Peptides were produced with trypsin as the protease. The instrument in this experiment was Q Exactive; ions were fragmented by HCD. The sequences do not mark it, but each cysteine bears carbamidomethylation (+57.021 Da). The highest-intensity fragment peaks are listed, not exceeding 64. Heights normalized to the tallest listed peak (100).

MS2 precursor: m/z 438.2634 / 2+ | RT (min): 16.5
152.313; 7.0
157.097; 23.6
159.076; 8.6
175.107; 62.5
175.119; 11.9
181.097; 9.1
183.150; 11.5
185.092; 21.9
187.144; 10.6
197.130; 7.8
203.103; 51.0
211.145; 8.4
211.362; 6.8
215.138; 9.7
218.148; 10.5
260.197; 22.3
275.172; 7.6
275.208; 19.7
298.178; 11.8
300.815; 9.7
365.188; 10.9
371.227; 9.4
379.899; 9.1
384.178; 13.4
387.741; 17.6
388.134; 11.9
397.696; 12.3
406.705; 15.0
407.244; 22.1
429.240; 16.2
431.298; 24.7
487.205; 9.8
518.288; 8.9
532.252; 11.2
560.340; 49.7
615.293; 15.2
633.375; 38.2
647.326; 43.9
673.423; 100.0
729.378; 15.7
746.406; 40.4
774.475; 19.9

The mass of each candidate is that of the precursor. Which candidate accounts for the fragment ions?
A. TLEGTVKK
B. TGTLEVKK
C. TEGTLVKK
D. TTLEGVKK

Result: D, TTLEGVKK.

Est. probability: 0.99
Labelled peaks: 157.10 = internal GV | 175.11 = a2 | 185.09 = b2-H2O | 187.14 = internal TL-CO | 197.13 = internal TL-H2O | 203.10 = b2 | 215.14 = internal TL | 275.21 = y2 | 298.18 = b3-H2O | 387.74 = y7++ | 431.30 = y4 | 560.34 = y5 | 673.42 = y6 | 774.48 = y7